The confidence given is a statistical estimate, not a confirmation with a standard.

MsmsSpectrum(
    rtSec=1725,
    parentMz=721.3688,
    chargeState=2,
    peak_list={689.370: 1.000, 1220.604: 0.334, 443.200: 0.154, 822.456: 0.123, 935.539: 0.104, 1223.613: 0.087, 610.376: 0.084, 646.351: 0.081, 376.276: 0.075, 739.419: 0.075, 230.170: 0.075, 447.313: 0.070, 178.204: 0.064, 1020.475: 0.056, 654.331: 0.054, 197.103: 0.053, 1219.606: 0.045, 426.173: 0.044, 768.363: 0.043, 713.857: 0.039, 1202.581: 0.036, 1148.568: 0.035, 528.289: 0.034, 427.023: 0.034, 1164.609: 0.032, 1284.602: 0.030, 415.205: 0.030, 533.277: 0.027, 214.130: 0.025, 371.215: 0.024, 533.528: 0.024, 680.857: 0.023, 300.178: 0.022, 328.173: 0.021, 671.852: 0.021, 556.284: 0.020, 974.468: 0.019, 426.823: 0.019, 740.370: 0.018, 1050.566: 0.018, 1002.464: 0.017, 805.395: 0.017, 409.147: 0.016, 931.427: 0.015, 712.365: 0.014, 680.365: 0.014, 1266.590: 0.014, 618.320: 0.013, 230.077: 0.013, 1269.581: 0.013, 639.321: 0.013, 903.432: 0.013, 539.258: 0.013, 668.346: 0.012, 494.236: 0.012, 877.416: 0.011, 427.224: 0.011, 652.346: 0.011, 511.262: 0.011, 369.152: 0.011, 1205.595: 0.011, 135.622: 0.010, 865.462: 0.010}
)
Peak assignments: y1 at 376.276 | y2 at 447.313 | y3 at 610.376 | y4 at 739.419 | b2 at 214.130 | b3 at 328.173 | b4 at 443.200 | b5 at 556.284 | y5-CH4SO at 822.456 | y6-CH4SO at 935.539 | y7-CH4SO at 1050.566 | y8-CH4SO at 1164.609 | b2-NH3 at 197.103 | b4-NH3 at 426.173 | b5-NH3 at 539.258 | b6-CH4SO at 639.321 | b7-CH4SO at 768.363 | b8-CH4SO at 931.427 | b9-CH4SO at 1002.464 | a3 at 300.178 | a4 at 415.205 | a5 at 528.289 | precursor-CH4SO^2 at 689.370 | precursor-H2O^2 at 712.365 | tag ion at 230.170
Candidate: GRNDLM[Oxidation]EYAK[TMT6plex] [confident, 99%]
Modifications: oxidation on M6 and a TMT 6/10/11-plex tag on K10 | Calculated monoisotopic mass: 1440.7234 Da | Mass error: -0.2 ppm | Matched intensity: 63% | Backbone bonds with an ion: 8 of 9 | From protein: Argininosuccinate synthase (Ass1, P16460) | Taxon: Mus musculus | Observed mass: 1440.723 Da | Order not shown by the fragments: G1-R2

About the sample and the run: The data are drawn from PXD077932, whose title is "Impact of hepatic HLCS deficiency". Organism(s): Mus musculus. The sample: run type: fraction series; material: liver; genotype: Hlcs floxed; time: 24 h fasted; tmt mix: eGFP-injected control and iCre-injected Hlcs liver knockout; fraction: 4. Digested with trypsin. These are HCD spectra acquired on Orbitrap Fusion Lumos.